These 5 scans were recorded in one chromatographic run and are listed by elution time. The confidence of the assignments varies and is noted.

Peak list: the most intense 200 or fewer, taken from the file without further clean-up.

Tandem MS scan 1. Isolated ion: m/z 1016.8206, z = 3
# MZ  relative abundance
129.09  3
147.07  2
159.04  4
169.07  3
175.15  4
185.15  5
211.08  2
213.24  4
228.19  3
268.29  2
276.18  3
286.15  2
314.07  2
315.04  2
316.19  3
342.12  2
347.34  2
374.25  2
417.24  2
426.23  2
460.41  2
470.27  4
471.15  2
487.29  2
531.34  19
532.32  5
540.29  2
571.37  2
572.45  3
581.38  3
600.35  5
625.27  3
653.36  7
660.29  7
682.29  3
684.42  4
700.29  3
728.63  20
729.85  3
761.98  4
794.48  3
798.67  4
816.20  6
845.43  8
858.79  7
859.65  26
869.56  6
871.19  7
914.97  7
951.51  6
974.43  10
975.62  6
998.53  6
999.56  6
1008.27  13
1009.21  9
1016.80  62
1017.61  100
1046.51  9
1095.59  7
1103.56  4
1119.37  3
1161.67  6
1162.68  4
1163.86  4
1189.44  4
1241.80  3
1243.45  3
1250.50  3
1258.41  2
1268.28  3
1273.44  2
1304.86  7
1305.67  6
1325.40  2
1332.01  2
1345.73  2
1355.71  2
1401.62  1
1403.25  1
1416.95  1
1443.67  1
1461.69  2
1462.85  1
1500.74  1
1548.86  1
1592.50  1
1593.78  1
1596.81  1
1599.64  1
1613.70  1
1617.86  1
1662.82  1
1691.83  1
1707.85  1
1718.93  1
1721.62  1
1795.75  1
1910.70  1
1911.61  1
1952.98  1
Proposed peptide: no confident match

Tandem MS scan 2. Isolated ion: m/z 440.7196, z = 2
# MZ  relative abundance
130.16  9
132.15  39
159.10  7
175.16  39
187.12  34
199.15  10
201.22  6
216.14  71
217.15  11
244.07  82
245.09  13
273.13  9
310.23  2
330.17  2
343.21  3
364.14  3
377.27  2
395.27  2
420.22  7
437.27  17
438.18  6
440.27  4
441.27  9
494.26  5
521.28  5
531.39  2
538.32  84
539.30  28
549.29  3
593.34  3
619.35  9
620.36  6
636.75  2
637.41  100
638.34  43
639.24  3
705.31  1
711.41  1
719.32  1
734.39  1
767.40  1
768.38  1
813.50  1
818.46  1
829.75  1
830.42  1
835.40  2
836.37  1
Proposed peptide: GWVTFDR - likely
Matched peaks: y1 +R 175.16, y3 +FD 437.27, y4 +T 538.32, y5 +V 637.41, b2 +GW 244.07, b3 +V 343.21, y2-NH3 273.13, y3-NH3 420.22, y4-NH3 521.28, y5-H2O 619.35, a2 216.14, imm W 159.10, y3 iso1 438.18, y4 iso1 539.30, y5 iso1 638.34

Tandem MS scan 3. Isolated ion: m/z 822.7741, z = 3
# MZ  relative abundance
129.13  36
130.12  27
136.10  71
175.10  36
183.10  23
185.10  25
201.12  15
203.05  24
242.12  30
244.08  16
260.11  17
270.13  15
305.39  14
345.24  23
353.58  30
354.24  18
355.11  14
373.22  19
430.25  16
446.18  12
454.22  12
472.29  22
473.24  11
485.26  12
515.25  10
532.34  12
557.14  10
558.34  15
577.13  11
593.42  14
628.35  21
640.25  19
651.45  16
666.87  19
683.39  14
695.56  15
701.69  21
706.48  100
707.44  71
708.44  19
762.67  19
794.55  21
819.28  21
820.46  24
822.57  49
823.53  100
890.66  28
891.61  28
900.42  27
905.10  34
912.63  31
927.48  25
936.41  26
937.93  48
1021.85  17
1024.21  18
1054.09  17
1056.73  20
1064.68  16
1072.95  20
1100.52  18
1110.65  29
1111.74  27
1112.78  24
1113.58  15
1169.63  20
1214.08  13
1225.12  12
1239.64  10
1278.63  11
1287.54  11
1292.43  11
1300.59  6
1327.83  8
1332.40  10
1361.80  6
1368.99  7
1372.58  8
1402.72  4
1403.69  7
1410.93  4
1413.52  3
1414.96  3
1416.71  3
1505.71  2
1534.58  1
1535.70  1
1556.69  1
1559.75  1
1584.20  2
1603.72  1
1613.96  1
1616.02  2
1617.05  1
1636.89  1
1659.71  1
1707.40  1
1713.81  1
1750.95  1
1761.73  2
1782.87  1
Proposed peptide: unknown

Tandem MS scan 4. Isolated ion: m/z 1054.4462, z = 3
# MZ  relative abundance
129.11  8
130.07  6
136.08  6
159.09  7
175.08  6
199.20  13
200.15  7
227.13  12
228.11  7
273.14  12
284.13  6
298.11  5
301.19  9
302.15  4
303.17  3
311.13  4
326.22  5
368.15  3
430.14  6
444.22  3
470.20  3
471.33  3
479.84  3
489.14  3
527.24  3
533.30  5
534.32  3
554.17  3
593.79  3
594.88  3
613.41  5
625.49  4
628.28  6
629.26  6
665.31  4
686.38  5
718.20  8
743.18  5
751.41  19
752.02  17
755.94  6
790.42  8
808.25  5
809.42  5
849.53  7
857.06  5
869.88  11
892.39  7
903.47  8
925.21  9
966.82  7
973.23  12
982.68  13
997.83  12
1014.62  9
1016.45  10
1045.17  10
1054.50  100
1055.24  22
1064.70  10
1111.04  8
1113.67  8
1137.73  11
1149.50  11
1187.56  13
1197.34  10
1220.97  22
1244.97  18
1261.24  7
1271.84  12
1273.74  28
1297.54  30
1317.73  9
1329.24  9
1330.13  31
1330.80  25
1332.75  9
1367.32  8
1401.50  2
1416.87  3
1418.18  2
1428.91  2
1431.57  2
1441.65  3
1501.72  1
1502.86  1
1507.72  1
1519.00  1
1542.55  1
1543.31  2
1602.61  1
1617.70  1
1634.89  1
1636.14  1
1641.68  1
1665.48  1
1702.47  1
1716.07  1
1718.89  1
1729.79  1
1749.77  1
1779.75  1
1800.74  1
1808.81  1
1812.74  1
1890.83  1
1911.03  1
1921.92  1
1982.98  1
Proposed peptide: unidentified

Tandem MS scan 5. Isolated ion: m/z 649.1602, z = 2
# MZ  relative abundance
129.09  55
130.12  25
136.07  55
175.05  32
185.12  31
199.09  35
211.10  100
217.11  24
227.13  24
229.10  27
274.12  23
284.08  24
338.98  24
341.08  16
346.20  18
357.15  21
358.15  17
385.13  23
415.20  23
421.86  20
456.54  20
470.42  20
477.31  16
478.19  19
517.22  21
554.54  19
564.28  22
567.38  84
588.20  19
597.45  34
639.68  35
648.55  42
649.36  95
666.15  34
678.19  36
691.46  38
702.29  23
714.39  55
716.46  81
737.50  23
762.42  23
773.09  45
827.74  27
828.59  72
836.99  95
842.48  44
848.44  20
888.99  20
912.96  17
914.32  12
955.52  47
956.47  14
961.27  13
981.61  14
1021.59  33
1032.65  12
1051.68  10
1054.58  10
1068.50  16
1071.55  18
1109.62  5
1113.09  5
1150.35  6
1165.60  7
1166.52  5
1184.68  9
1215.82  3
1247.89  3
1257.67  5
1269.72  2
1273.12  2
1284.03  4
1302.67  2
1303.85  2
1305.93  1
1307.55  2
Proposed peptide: none found

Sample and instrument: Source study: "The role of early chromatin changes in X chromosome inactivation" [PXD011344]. The sample was obtained from Mus musculus. The study examines the order of chromatin and transcription changes during X chromosome loss of activity, induced by doxycycline-driven Xist expression in female mouse embryonic stem cells. To find HDAC3 interaction partners, anti-FLAG immunoprecipitations from endogenously 3xFLAG-tagged HDAC3 cells were compared with untagged parental cells by label-free mass spectrometry, in five replicates each. Nuclear extracts, anti-FLAG M2 magnetic bead IP, on-bead trypsin/LysC digestion, C18 StageTip desalting; nano-LC on 50 cm C18 column, 100 min gradient, Orbitrap Fusion with HCD fragmentation and ion trap MS2; label-free quantification. The sample: strain: TX1072 female embryonic stem cell line or derived clone; material: embryonic stem cell nuclear extract; extract: anti-FLAG immunoprecipitation, on-bead digest. Digestion enzyme: trypsin. Recorded with HCD fragmentation (instrument: Orbitrap Fusion). Fragment masses are of low resolution, good to about 0.5 m/z.